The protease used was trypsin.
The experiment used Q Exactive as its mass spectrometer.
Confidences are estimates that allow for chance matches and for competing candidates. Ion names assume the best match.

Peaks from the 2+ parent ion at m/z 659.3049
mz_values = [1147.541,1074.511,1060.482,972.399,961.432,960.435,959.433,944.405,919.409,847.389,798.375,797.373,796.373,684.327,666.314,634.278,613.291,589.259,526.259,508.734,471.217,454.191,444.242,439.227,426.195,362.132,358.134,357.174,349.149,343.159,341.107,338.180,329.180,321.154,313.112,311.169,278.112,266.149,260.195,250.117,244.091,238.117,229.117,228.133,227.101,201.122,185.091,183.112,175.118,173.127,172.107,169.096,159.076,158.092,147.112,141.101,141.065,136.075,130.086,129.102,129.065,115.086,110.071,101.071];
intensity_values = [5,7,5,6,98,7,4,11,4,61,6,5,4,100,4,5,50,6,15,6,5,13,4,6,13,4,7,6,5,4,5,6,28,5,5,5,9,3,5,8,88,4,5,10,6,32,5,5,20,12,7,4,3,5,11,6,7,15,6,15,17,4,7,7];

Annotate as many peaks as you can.
175.118	y1
338.180	y2
439.227	y3
526.259	y4
613.291	y5
684.327	y6
847.389	y7
961.432	y8
1074.511	y9
129.065	b2
244.091	b3
357.174	b4
471.217	b5
634.278	b6
158.092	y1-NH3
321.154	y2-NH3
666.314	y6-H2O
944.405	y8-NH3
454.191	b5-NH3
101.071	a2
329.180	a4
141.065	int(AS-H2O)
159.076	int(AS)
201.122	int(DI-CO)
228.133	int(IN)
229.117	int(DI)
250.117	int(NY-CO)
278.112	int(NY)
343.159	int(DIN)
349.149	int(NYA)
136.075	imm(Y)

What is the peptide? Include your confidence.
AGDINYASSTYR
Match confidence: very strong, 99%